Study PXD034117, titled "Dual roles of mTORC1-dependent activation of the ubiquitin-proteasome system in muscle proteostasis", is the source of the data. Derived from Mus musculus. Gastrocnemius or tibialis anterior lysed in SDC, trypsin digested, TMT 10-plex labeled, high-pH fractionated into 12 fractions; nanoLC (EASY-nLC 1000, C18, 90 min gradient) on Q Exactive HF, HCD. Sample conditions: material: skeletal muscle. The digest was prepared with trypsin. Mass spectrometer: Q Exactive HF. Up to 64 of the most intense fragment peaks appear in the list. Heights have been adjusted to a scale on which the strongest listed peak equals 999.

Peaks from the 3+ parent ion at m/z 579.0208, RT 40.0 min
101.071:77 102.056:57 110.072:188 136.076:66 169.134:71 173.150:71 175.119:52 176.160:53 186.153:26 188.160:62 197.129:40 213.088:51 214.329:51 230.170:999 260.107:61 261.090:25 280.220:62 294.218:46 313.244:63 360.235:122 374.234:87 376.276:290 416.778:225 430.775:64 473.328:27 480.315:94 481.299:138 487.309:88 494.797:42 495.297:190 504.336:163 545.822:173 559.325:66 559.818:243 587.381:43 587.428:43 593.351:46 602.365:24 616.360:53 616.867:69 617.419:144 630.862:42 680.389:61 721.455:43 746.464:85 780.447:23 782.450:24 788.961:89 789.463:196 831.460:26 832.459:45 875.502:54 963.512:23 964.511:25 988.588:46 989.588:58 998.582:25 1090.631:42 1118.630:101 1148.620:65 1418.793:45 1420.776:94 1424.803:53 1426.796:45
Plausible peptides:
  (+229.16)-K(+229.16)C(+57.02)LEELQK(+229.16) (near certain)
Mass error: +5.0 ppm
Protein: Proteasome subunit beta type-2 (Psmb2, Q9R1P3)
Taxon: Mus musculus
Order not shown by the fragments: none
Identified fragments:
Q immonium 101.071
E immonium 102.056
tag ion 230.170
b1^2 294.218
b2^2 374.234
y1 376.276
b3^2 430.775
y2-17 487.309
y6^2 494.797
b4^2 495.297
y2 504.336
b5^2 559.818
b1 587.428
b6^2 616.360
b6^2 iso1 616.867
y3 617.419
b7^2 680.389
y4 746.464
y5 875.502
y6 988.588
b4 989.588
a5 1090.631
b5 1118.630
y7 1148.620